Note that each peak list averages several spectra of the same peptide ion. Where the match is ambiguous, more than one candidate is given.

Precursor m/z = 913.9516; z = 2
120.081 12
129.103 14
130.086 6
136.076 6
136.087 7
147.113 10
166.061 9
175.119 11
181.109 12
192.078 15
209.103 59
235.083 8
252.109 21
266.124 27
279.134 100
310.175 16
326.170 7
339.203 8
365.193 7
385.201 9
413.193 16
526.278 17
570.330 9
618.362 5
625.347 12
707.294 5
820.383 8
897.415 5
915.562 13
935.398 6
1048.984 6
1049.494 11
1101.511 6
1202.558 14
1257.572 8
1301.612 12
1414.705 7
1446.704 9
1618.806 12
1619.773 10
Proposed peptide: AHGFLVTSDEAEFIYK
Match probability: 99%
Alternatives: n/a
Mods: none | Monoisotopic mass: 1825.8887 Da | Share of listed intensity explained: 51% | Bond coverage: 9 of 15 | Order not fixed by the main ion series: A1-H2, S8-E12, F13-I14
Ions assigned: 120.081 imm(F); 129.103 y1-H2O; 130.086 y1-NH3; 136.076 imm(Y); 147.113 y1; 181.109 a2; 209.103 b2; 266.124 b3; 310.175 y2; 385.201 a4; 413.193 b4; 526.278 b5; 570.330 y4; 625.347 b6; 1101.511 y9; 1202.558 y10; 1257.572 b12; 1301.612 y11; 1414.705 y12; 1618.806 y14

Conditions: The specimen is from Escherichia coli. Fragmentation was carried out by HCD.